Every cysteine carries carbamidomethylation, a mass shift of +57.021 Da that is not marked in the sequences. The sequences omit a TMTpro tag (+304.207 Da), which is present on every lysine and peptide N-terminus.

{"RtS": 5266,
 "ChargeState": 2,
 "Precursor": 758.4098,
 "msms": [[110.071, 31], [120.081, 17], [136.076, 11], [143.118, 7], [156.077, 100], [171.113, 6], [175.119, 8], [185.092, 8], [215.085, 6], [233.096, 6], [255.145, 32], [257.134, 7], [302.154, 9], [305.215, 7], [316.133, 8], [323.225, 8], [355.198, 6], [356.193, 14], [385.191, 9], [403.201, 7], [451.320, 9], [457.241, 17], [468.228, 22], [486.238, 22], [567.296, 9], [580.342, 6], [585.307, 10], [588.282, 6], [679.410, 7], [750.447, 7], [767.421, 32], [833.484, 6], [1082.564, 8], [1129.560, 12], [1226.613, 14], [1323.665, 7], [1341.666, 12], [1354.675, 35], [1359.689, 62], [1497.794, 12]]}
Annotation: y1 (175.12); y6 (767.42); y9 (1082.56); b9-H2O (1323.67); imm F (120.08); intact tag (305.22)
Candidate: ELSDLGQFFR
Reliability: tentative, 60%
Next best: none

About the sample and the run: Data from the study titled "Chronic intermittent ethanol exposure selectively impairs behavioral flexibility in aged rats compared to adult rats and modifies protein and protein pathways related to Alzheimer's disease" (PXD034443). The sample analysed here came from Rattus norvegicus. Sample conditions: material: hippocampus; time: aged (70 weeks old at start); tmt mix: ethanol gavage and water gavage rats; fraction: 7. The protein sample was treated with trypsin for digestion. Instrument for these spectra: Q Exactive HF.